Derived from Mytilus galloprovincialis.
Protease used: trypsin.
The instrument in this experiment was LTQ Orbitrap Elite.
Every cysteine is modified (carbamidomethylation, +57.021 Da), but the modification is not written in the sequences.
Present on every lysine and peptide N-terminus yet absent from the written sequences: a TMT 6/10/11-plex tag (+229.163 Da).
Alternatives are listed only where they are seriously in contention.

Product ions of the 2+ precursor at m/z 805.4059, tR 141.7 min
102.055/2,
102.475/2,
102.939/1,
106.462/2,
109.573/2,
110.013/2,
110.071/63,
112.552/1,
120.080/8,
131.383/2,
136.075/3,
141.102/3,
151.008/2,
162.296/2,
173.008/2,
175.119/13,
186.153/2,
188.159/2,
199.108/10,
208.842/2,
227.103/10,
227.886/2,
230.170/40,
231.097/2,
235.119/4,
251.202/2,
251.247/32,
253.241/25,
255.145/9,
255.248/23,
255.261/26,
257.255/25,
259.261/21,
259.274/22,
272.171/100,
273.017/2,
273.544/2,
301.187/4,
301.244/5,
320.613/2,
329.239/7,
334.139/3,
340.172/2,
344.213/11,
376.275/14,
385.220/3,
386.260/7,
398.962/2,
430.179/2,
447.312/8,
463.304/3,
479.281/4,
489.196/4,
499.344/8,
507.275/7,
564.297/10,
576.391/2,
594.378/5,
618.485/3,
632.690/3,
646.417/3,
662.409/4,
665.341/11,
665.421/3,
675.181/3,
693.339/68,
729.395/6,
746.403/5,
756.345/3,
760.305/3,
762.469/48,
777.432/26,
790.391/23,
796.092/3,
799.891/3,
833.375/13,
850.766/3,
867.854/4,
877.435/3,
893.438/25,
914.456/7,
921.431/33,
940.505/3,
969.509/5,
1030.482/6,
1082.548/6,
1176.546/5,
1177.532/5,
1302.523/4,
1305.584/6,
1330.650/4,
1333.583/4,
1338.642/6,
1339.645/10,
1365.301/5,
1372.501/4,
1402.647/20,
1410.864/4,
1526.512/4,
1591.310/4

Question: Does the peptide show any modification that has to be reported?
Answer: Modifications to report: none.

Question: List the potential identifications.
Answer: VGIYDPFSDDPR
Match probability: 99%
Other candidates: none

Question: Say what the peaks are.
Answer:
120.08,imm F
136.08,imm Y
175.12,y1
230.17,cleaved tag
255.15,y2-17
272.17,y2
301.24,a1
329.24,b1
386.26,b2
499.34,b3
662.41,b4
777.43,b5
833.38,y7
1338.64,b10
1339.65,b10 M+1
Looks chimeric with: NYGEPMHPEFDALTEDRLDPAFAK, 4+, precursor 806.15. Ions: y1 376.28, y2 447.31, b2 507.28, b3 564.30, y3 594.38, y4 665.42, b4 693.34, y5 762.47, b5 790.39, b6 921.43